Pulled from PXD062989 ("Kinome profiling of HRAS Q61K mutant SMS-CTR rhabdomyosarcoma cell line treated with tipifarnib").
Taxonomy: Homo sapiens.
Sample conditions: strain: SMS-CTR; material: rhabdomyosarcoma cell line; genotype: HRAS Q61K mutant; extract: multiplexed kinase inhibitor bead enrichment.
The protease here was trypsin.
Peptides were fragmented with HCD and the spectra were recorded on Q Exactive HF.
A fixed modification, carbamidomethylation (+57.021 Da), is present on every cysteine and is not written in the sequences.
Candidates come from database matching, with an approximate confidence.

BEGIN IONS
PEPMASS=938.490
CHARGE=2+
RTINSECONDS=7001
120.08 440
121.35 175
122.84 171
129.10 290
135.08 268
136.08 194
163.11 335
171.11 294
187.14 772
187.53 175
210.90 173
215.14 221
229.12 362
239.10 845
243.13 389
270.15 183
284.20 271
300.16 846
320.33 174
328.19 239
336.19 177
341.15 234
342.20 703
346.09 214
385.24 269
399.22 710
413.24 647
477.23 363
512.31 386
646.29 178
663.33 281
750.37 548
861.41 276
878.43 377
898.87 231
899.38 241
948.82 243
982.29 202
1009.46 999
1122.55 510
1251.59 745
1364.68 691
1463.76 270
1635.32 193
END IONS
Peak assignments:
y9 1009.46
int. DLA 300.16
y11 1251.59
int. DLAV 399.22
b3 342.20
y12 1364.68
b4 413.24
y7 750.37
y10 1122.55
int. LE 243.13
b5 512.31
y8 878.43
y4 477.23
b2 229.12
int. AV 171.11
y1-H2O 129.10
y6 663.33
y8-NH3 861.41
int. LAV 284.20
y13 1463.76
a4 385.24
int. LE-CO 215.14
Rank 1: LDLAVLELMQSSVDNTK (near certain)
Matched intensity: 63% | Bond coverage: 11 of 16 | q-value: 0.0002 | Measured neutral mass: 1874.965 Da | Order not fixed by the main ion series: L1-D2, S12-V13, D14-K17